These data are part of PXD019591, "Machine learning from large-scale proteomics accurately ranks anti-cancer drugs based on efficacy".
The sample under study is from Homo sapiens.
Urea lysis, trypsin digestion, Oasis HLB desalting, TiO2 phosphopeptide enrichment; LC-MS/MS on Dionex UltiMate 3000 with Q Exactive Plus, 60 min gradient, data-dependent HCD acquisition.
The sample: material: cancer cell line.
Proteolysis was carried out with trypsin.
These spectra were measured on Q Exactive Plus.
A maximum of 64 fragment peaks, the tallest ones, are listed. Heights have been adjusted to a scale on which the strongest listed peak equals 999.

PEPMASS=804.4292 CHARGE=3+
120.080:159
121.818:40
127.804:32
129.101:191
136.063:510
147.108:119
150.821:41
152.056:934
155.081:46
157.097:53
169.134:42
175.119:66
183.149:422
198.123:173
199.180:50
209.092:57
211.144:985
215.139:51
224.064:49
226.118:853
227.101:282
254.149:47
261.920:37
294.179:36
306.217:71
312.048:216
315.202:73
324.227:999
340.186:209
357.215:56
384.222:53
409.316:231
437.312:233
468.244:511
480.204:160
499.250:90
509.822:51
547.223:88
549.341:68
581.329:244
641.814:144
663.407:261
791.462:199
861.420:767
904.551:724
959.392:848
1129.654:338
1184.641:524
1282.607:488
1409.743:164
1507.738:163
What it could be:
- LPLLPELQPQPLLPQHDS[Phospho]PAK, probability 99%
PTMs: phosphorylation on S18; Molecular formula: C108H176N27O33P; Precursor mass error: -0.2 ppm; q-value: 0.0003; Measured neutral mass: 2410.266 Da; Order not shown by the fragments: L1-P2, P5-E6, L7-Q8, P9-Q10, P11-L13, P14-S18, P19-K21
Assigned peaks: y1-H2O at 129.101, a2 at 183.149, int QP-CO at 198.123, int PE-H2O at 209.092, b2 at 211.144, int QP at 226.118, int PE at 227.101, b3-H2O at 306.217, y3 at 315.202, b3 at 324.227, int LPE at 340.186, y4-H3PO4 at 384.222, a4 at 409.316, b4 at 437.312, int PELQ at 468.244, y8(2+) at 480.204, y5-H3PO4 at 499.250, int PQPLL at 549.341, y11(2+) at 641.814, b6 at 663.407, y8-H3PO4 at 861.420, b8 at 904.551, y8 at 959.392, b10 at 1129.654, y11-H3PO4 at 1184.641, y11 at 1282.607, y13-H3PO4 at 1409.743, y13 at 1507.738